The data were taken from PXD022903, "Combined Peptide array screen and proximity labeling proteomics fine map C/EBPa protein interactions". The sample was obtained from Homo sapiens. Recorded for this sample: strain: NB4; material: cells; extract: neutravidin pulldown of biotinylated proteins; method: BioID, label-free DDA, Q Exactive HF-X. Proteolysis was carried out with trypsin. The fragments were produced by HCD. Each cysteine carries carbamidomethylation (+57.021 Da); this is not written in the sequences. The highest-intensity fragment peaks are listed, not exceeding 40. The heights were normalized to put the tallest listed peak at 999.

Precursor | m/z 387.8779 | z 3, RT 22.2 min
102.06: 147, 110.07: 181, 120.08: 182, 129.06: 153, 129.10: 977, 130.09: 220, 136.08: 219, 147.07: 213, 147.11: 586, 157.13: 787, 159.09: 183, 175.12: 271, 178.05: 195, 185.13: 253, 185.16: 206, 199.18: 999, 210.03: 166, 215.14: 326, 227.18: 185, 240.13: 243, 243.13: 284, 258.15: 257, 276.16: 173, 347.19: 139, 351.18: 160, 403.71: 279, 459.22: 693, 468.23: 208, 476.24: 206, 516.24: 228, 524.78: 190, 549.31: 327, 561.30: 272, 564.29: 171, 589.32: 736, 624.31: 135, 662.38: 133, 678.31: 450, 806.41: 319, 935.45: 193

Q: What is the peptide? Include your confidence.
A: LIEKECLEK
Probability: 99%

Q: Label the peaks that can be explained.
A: 102.06 imm E, 129.10 y1-H2O, 130.09 y1-NH3, 147.11 y1, 199.18 a2, 227.18 b2, 258.15 y2-H2O, 276.16 y2, 403.71 y6++, 459.22 y7-H2O++, 468.23 y7++, 524.78 y8++, 678.31 y5, 806.41 y6, 935.45 y7

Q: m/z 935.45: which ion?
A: The m/z 935.45 peak is y7, meaning the last 7 residues (EKECLEK), charge 1+.

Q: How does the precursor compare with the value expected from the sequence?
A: The m/z should be 387.8776 in theory, so the error is +0.7 ppm.

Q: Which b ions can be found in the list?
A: b2.

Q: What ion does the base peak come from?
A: m/z 199.18 is identified as a2, representing the first 2 residues (LI), charge 1+, minus CO.